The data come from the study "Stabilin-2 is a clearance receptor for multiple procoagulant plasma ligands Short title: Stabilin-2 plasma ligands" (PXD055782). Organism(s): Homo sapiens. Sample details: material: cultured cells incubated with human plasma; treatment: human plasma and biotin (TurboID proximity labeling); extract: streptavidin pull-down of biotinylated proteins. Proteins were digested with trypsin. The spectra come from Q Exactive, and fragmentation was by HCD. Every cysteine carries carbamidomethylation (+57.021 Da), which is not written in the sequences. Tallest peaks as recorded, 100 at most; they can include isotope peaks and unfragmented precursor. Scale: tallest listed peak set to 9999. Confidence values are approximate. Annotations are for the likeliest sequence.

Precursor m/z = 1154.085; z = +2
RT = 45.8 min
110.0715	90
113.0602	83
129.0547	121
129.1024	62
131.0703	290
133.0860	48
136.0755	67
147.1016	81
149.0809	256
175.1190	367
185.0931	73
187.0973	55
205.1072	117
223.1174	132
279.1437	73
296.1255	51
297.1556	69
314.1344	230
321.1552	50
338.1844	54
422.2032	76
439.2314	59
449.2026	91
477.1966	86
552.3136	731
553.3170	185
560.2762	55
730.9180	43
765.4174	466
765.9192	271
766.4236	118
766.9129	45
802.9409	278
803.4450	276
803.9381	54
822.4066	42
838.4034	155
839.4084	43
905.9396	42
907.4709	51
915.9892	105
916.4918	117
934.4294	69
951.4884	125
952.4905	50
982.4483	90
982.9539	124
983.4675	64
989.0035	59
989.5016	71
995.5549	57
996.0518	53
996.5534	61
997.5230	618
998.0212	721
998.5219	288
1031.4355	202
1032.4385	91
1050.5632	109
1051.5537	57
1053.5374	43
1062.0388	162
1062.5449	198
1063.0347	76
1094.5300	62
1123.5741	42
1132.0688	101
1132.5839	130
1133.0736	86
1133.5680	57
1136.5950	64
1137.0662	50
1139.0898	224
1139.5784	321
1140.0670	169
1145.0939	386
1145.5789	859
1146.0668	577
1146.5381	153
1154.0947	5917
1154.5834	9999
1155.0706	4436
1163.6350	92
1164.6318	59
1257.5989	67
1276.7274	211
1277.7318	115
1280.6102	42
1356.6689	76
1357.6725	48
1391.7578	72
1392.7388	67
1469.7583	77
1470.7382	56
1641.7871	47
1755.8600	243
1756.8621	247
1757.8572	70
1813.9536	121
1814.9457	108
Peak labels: {"136.0755": "Y immonium", "175.1190": "y1", "185.0931": "b2", "296.1255": "b3-H2O", "314.1344": "b3", "321.1552": "y2-NH3", "338.1844": "y2", "422.2032": "y3-NH3", "439.2314": "y3", "449.2026": "a4", "477.1966": "b4", "552.3136": "y4", "553.3170": "y4+i", "765.4174": "y13-H2O²⁺", "765.9192": "y13-H2O²⁺+i", "766.4236": "y13-H2O²⁺+2i", "802.9409": "y14²⁺", "803.4450": "y14²⁺+i", "838.4034": "y7", "839.4084": "y7+i", "907.4709": "y16-NH3²⁺", "915.9892": "y16²⁺", "916.4918": "y16²⁺+i", "951.4884": "y8", "952.4905": "y8+i", "989.0035": "y17-NH3²⁺", "989.5016": "y17-NH3²⁺+i", "997.5230": "y17²⁺", "998.0212": "y17²⁺+i", "998.5219": "y17²⁺+2i", "1031.4355": "b9", "1032.4385": "b9+i", "1050.5632": "y9", "1053.5374": "y18-NH3²⁺", "1062.0388": "y18²⁺", "1062.5449": "y18²⁺+i", "1145.0939": "parent-H2O²⁺", "1145.5789": "parent-NH3²⁺", "1163.6350": "y10", "1164.6318": "y10+i", "1257.5989": "b11", "1276.7274": "y11", "1277.7318": "y11+i", "1356.6689": "b12", "1357.6725": "b12+i", "1391.7578": "y12", "1469.7583": "b13", "1755.8600": "b16", "1756.8621": "b16+i", "1757.8572": "b16+2i", "1813.9536": "y16-NH3", "1814.9457": "y16-NH3+i"}
Rank 1: SPEYPEGRDIIVIGNDITYR
Assignment confidence: high
Other contenders: nothing close
Formula: C102H159N27O34
Calculated mass: 2306.1543 Da
Backbone bonds with an ion: 14 of 19
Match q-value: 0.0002
Source protein: Acetyl-CoA carboxylase 1 (ACACA, Q13085)
Residues: 1668-1687
Taxon: Homo sapiens
Neutral mass: 2306.155 Da
Order not fixed by the main ion series: S1-P2, P5-E6, G7-R8, G14-D16